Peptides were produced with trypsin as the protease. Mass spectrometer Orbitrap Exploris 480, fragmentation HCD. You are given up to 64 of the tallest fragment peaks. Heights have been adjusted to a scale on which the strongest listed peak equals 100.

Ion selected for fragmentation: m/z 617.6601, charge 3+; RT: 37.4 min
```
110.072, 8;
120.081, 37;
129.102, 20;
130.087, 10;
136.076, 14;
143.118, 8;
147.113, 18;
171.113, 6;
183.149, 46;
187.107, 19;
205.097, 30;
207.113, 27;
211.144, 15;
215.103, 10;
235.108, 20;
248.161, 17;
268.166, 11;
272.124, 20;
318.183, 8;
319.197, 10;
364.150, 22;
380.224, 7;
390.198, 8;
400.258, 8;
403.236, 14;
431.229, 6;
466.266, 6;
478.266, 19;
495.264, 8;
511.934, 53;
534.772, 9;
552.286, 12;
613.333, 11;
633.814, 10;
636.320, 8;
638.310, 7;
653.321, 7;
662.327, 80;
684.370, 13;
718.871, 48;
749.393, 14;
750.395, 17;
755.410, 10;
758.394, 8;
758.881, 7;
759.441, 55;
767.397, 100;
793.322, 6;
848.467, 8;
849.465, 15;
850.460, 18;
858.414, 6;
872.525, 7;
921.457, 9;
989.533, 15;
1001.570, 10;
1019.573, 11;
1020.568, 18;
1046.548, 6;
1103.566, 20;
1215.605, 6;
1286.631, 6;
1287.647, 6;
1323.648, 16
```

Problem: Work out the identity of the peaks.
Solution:
  147.113 y1 +K
  248.161 y2 +T
  319.197 y3 +A
  466.266 y4 +F
  613.333 y5 +F
  684.370 y6 +A
  755.410 y7 +A
  495.264 y9++ +PH
  1046.548 y10 +G
  1103.566 y11 +G
  552.286 y11++
  633.814 y12++ +Y
  1323.648 y13 +G
  662.327 y13++
  718.871 y14++ +L
  767.397 y15++ +P
  511.934 y15+++
  205.097 b2 +FG
  318.183 b3 +I
  129.102 y1-H2O
  130.087 y1-NH3
  653.321 y13-H2O++
  758.394 y15-H2O++
  758.881 y15-NH3++
  143.118 internal GI-CO
  171.113 internal GI
  183.149 internal IP-CO
  211.144 internal IP
  268.166 internal GIP
  431.229 internal PLGY
  110.072 H immonium
  120.081 F immonium
  136.076 Y immonium

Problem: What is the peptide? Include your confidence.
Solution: FGIPLGYGGPHAAFFATK - 99%